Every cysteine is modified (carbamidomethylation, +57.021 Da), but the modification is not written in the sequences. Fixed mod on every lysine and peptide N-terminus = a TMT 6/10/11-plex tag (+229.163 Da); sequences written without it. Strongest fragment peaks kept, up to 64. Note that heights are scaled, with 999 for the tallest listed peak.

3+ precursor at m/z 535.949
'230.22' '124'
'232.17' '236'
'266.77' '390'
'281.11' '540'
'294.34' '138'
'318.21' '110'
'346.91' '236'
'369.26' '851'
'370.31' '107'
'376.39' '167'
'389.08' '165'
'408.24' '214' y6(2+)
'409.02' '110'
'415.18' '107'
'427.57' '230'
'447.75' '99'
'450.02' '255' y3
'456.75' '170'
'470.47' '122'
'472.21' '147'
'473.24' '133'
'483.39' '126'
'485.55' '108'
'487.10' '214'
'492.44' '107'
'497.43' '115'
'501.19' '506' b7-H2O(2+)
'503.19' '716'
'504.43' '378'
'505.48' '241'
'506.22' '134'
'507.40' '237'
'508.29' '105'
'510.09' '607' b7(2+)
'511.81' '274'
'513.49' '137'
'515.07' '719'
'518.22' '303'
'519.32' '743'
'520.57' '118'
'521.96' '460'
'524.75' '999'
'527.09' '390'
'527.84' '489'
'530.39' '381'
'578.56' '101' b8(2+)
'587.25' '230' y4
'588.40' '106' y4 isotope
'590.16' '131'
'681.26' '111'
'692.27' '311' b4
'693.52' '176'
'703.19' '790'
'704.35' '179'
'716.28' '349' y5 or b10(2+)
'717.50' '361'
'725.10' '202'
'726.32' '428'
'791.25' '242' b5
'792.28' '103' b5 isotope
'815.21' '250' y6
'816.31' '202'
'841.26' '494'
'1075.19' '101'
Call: YNQGVVEHFQR
Est. probability: 0.90
Formula: C69[13C]4H109N20[15N]O20
Monoisotopic mass: 1604.8262 Da
Matched intensity: 18%
Bonds covered: 4 of 10
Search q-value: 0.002
Taxon: Homo sapiens
Order not fixed by the main ion series: Y1-G4, V6-E7, F9-R11

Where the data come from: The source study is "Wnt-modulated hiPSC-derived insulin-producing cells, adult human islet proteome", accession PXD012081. Sample origin: Homo sapiens. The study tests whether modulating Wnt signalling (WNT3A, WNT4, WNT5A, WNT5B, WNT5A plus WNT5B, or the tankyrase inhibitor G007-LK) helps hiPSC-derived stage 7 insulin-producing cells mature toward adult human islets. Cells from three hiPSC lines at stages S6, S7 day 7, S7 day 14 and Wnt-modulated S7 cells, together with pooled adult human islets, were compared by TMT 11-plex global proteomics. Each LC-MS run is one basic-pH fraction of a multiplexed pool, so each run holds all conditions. The sample: run type: fraction series; material: hiPSC-derived pancreatic endocrine cells and adult pancreatic islets (mixed in TMT pool); extract: basic pH reversed-phase peptide fraction. Digestion enzyme: trypsin. The mass spectrometer used was Orbitrap Fusion, with CID as the fragmentation method. Fragment tolerance: 0.5 m/z.